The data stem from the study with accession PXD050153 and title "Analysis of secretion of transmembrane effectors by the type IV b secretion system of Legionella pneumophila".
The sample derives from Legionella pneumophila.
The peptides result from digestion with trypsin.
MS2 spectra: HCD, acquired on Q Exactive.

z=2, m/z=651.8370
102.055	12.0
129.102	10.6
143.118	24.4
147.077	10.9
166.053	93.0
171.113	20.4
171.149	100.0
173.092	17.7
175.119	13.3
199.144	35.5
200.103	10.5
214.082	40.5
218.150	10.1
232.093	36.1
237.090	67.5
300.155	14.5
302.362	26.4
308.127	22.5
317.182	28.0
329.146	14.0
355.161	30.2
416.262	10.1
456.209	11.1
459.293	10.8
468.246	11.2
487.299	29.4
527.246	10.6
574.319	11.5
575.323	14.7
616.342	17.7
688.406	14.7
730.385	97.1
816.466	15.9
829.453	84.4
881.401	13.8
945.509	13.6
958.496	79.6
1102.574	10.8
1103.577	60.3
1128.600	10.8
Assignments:
m/z 175.119: y1
m/z 416.262: y3
m/z 487.299: y4
m/z 616.342: y5
m/z 730.385: y6
m/z 829.453: y7
m/z 958.496: y8
m/z 1128.600: y10
m/z 232.093: b3
m/z 214.082: b3-H2O
m/z 456.209: b5-H2O
m/z 147.077: a2
m/z 300.155: int GLE
m/z 329.146: int EAQ
m/z 102.055: immonium E
Possible identities:
  SSGLEVNEAQLR (0.99)
Modified residues: none | Molecular formula: C53H91N17O21 | Monoisotopic mass: 1301.6575 Da | Error: +1.5 ppm | Backbone bonds with an ion: 9 of 11 | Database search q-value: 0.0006